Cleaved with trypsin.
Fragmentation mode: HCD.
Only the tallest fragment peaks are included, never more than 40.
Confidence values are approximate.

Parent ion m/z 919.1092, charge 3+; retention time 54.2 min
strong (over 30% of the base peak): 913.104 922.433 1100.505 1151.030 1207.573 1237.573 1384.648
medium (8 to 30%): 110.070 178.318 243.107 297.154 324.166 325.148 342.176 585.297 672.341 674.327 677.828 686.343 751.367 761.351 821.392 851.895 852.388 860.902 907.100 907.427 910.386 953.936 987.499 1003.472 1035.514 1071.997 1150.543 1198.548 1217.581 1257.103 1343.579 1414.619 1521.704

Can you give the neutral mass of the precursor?
Neutral mass = 3 × (m/z − 1.00728) = 2754.306 Da.

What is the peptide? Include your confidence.
#1 QNVLTGHVEQQHFSDLTFNEQQR (firm, 99%)

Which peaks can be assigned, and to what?
110.07 -> imm. H, 243.11 -> b2, 324.17 -> b3-H2O, 325.15 -> b3-NH3, 342.18 -> b3, 674.33 -> y5, 677.83 -> b12-NH3++, 686.34 -> b12++, 751.37 -> b13-NH3++, 761.35 -> y12++, 821.39 -> y6, 851.90 -> b15-H2O++, 852.39 -> b15-NH3++, 860.90 -> b15++, 913.10 -> parent-H2O+++, 922.43 -> y7, 953.94 -> y15++, 1003.47 -> y16++, 1035.51 -> y8, 1072.00 -> y17++, 1100.51 -> y18++, 1150.54 -> y9, 1151.03 -> y19++, 1207.57 -> y20++, 1217.58 -> b11-NH3, 1237.57 -> y10, 1257.10 -> y21++, 1384.65 -> y11, 1521.70 -> y12